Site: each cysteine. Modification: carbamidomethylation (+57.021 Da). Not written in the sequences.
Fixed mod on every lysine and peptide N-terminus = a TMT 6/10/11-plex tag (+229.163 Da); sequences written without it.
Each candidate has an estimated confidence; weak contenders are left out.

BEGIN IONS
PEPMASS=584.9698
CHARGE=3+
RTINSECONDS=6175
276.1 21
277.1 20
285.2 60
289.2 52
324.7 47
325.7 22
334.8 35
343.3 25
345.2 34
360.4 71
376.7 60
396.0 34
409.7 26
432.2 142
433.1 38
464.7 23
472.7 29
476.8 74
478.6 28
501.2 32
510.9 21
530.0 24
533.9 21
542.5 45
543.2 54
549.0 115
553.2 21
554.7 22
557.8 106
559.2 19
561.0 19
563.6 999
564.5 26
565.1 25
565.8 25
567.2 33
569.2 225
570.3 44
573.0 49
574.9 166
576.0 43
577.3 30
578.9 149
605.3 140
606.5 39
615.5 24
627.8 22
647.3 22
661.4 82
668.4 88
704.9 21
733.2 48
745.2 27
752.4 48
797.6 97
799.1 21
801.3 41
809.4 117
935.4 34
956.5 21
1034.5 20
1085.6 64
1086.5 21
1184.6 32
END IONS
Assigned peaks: 345.2 y3 +LGR | 432.2 y4 +S | 569.2 y5 +H | 285.2 y5^2 | 668.4 y6 +V | 797.6 y7 +E | 472.7 y8^2 +F | 574.9 y10^2 +M(ox)G | 343.3 b1 +L | 605.3 b3 +FD | 752.4 b4 +M(ox) | 809.4 b5 +G | 956.5 b6 +F | 1085.6 b7 +E | 543.2 b7^2 | 1184.6 b8 +V | 661.4 b9^2 +H | 704.9 b10^2 +S | 578.9 precursor-18^3 | 433.1 y4+i | 570.3 y5+i | 1086.5 b7+i
Suggested sequence: LFDM(ox)GFEVHSLGR (firm)
Theoretical neutral mass: 1751.8868 Da
Cleavages seen: 9 of 12
Protein: UDP-glucose 6-dehydrogenase (PAPYR_48, A0ABQ8UUQ9)
Observed mass: 1751.888 Da
Stretches of unproven order: F2-D3, L11-R13

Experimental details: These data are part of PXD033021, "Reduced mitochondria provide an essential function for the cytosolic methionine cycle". The sample is from Paratrimastix pyriformis. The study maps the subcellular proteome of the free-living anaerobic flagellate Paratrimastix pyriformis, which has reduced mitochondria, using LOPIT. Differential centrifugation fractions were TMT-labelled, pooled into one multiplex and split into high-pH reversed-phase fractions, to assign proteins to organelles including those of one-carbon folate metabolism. Proteins were digested with trypsin. Fragmentation was carried out by CID, with Orbitrap Fusion as the instrument. Fragment masses are of low resolution, good to about 0.5 m/z.